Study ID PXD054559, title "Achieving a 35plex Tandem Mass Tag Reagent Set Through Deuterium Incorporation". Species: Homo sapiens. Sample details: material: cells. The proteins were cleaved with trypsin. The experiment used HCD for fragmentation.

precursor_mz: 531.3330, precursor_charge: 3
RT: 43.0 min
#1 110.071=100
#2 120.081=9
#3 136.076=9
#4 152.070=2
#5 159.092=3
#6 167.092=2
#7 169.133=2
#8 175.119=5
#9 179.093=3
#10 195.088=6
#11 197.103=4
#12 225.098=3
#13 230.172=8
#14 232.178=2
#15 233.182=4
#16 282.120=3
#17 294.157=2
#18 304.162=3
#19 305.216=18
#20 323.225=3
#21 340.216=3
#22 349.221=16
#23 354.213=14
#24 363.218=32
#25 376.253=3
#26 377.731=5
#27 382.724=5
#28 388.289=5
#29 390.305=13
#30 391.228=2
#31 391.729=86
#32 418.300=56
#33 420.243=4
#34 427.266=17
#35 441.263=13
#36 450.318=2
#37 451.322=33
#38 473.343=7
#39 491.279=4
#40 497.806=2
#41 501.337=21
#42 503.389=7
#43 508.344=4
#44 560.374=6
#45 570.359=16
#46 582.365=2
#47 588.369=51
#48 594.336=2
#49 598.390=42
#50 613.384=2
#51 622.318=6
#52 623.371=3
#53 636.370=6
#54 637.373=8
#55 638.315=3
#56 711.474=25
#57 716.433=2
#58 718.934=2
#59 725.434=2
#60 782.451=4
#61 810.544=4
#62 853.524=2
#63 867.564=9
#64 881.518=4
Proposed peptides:
1) (tmtpro)-PVSHGVIFK(tmtpro) | 0.99
Elemental formula: C63[13C]14H124N14[15N]4O17
Calculated mass: 1590.9743 Da
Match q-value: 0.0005
Source protein: SWI/SNF-related matrix-associated actin-dependent regulator of chromatin subfamily A-like protein 1 (SMARCAL1, Q9NZC9)
Location: 64-72
Measured neutral mass: 1590.977 Da
Stretches of unproven order: P1-V2
Labelled peaks:
| m/z | ion |
|---|---|
| 110.071 | imm(H) |
| 120.081 | imm(F) |
| 167.092 | int. HG-28 |
| 195.088 | int. HG |
| 197.103 | int. SH-28 |
| 225.098 | int. SH |
| 282.120 | int. SHG |
| 294.157 | int. HGV |
| 305.216 | intact tag |
| 354.213 | b4-18^2 |
| 363.218 | b4^2 |
| 382.724 | b5-18^2 |
| 391.729 | b5^2 |
| 441.263 | b6^2 |
| 451.322 | y1 |
| 473.343 | a2 |
| 497.806 | b7^2 |
| 501.337 | b2 |
| 560.374 | a3 |
| 570.359 | b3-18 |
| 588.369 | b3 |
| 598.390 | y2 |
| 711.474 | y3 |
| 725.434 | b4 |
| 782.451 | b5 |
| 810.544 | y4 |
| 853.524 | a6 |
| 867.564 | y5 |
| 881.518 | b6 |